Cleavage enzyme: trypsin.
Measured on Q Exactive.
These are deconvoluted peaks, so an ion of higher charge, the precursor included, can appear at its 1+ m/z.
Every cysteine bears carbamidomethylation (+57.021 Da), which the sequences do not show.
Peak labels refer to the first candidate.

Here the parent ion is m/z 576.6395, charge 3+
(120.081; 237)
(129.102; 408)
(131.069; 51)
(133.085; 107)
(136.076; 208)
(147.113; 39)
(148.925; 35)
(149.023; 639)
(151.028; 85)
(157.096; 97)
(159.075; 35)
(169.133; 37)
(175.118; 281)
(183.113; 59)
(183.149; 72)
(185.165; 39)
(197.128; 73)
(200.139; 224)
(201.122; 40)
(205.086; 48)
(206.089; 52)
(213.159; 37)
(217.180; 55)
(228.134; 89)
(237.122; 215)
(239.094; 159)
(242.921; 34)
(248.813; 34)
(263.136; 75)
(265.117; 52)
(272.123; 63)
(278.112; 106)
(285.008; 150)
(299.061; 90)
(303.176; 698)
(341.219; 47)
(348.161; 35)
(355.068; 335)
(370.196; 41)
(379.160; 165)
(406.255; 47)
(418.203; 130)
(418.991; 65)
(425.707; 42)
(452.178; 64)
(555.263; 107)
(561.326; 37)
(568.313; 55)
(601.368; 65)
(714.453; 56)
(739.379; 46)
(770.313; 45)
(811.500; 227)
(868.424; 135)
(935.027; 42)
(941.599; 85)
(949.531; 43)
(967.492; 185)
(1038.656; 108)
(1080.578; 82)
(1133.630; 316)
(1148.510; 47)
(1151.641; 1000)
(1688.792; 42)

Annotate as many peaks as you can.
y1 +R at 175.118, y2 +Q at 303.176, y3 +N(deam) at 418.203, y4 +H at 555.263, y6 +AL at 739.379, y6^2+ at 370.196, y7 +E at 868.424, y8 +V at 967.492, y9 +I at 1080.578, b2 +GV at 157.096, y7-18^2+ at 425.707, a2 at 129.102, internal NII at 341.219, internal TYN at 379.160, imm(Y) at 136.076

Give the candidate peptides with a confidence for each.
GVTYNIIVEALHN(deam)QR
Match probability: 0.99

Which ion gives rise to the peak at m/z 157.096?
The identity of the m/z 157.096 peak is b2: the first 2 residues (GV), charge 1+.

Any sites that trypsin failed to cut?
No missed cleavages.